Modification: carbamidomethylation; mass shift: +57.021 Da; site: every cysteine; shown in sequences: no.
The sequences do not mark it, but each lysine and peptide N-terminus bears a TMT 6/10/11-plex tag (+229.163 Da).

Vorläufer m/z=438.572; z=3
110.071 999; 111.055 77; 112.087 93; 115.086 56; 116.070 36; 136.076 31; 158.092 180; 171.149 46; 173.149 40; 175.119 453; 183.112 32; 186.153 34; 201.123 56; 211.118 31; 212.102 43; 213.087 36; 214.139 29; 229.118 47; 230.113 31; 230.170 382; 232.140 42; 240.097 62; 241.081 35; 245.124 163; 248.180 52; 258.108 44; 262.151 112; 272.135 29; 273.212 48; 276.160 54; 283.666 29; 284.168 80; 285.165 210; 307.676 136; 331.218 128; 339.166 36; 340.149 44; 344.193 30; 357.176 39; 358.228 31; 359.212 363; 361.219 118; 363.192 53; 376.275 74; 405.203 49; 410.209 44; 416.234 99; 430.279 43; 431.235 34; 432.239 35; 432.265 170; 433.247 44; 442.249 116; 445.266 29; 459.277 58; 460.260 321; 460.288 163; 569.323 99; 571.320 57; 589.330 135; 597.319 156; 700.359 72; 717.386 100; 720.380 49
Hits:
- ETHQQ[+0.9840]VVSR (99%)
Molecular formula: C52[13C]4H93N16[15N]O19; Share of listed intensity explained: 71%; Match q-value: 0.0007; Protein's organism: Homo sapiens
Ions assigned: [(110.071, "H immonium"), (112.087, "R-NH3 immonium"), (158.092, "y1-NH3+"), (175.119, "y1+"), (201.123, "internal Q[+0.9840]V-CO"), (229.118, "internal Q[+0.9840]V"), (230.113, "internal QQ[+0.9840]-CO"), (230.170, "cleaved tag"), (245.124, "y2-NH3+"), (258.108, "internal QQ[+0.9840]"), (262.151, "y2+"), (331.218, "a1+"), (344.193, "y3-NH3+"), (357.176, "internal QQ[+0.9840]V"), (359.212, "b1+"), (361.219, "y3+"), (363.192, "b4++"), (432.265, "a2+"), (442.249, "b2-H2O+"), (460.260, "b2+"), (460.288, "y4+"), (569.323, "a3+"), (571.320, "y5-H2O+"), (589.330, "y5+"), (597.319, "b3+"), (700.359, "y6-NH3+"), (717.386, "y6+")]

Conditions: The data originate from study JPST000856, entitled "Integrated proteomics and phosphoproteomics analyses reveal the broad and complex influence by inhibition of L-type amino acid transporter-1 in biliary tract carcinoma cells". The sample was taken from Homo sapiens. Sample details: strain: KKU-055; material: biliary tract cancer cells; extract: whole proteome. enzyme=trypsin. Measurements were performed with Q Exactive as the instrument.